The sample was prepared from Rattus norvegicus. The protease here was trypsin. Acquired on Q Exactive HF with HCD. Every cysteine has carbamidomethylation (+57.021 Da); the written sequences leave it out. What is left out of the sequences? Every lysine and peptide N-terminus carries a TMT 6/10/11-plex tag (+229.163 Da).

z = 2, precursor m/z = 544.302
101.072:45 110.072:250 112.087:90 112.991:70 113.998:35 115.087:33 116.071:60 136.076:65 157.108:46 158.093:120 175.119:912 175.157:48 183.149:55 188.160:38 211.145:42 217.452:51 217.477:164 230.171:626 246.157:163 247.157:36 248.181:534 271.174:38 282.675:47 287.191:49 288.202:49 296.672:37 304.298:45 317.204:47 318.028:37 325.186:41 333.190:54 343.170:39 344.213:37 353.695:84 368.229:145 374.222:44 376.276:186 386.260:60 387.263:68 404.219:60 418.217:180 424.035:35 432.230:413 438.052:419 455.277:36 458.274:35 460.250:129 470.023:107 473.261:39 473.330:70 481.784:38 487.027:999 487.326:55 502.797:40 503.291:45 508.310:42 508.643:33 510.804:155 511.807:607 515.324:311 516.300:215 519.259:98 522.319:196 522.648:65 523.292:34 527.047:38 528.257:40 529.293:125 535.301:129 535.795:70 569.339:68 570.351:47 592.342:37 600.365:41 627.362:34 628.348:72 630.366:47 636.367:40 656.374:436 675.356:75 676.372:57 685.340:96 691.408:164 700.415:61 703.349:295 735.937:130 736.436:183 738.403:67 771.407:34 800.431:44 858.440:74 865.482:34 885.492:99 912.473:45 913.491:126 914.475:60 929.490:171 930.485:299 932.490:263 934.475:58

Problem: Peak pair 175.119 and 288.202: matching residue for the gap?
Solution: The observed gap, 113.083, agrees with the residue mass of leucine or isoleucine (L/I), 113.084.

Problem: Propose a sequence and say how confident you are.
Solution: SDSPSPLR
Reliability: high

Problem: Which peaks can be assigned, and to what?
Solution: y1 +R (175.12); y2 +L (288.20); y5 +PSP (569.34); y6 +S (656.37); y7 +D (771.41); b1 +S (317.20); b2 +D (432.23); b3 +S (519.26); b5 +PS (703.35); b7 +PL (913.49); y1-H2O (157.11); y1-NH3 (158.09); y2-NH3 (271.17); y3-NH3 (368.23); b5-H2O (685.34); a5 (675.36); a7 (885.49); precursor-H2O 2+ (535.30); precursor-NH3 2+ (535.80); imm R-NH3 (112.09); whole tag (230.17)

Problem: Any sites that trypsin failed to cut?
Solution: There are none.

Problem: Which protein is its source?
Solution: T-complex 11 like 1 (Tcp11l1, A0A8I5ZPS2), residues 42 to 49.

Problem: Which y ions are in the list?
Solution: y1, y2, y5, y6 and y7.

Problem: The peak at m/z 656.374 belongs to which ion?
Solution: m/z 656.374 = y6; the last 6 residues (SPSPLR), charge 1+.